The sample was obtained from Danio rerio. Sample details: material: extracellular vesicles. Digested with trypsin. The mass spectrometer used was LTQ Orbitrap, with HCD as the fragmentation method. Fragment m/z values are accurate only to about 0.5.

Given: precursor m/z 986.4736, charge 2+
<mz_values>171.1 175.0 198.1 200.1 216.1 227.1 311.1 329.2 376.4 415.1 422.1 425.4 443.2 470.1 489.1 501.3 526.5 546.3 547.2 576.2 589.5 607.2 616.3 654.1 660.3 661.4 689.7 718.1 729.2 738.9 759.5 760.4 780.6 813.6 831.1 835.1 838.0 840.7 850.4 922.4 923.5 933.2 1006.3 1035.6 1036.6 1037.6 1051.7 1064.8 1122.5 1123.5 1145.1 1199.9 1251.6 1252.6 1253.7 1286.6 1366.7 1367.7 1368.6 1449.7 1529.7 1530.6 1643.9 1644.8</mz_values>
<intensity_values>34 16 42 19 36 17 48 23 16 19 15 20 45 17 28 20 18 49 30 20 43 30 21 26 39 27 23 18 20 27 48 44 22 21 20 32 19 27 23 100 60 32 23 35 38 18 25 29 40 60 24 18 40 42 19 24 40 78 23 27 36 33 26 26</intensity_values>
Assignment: (+57.02)-GTLNYDESLYVNGNSLR
Assignment confidence: 70%
Neutral mass: 1970.933 Da
Peak labels: 922.4 = y8; 923.5 = y8 isotope; 546.3 = y5; 311.1 = b3-H2O; 759.5 = y7; 443.2 = b4; 198.1 = b2-H2O; 1251.6 = y11; 1366.7 = y12; 1122.5 = y10; 660.3 = y6; 1529.7 = y13; 216.1 = b2; 1035.6 = y9; 1530.6 = y13 isotope; 1643.9 = y14; 1644.8 = y14 isotope; 329.2 = b3; 850.4 = b7; 813.6 = y14-H2O++; 415.1 = a4; 175.0 = y1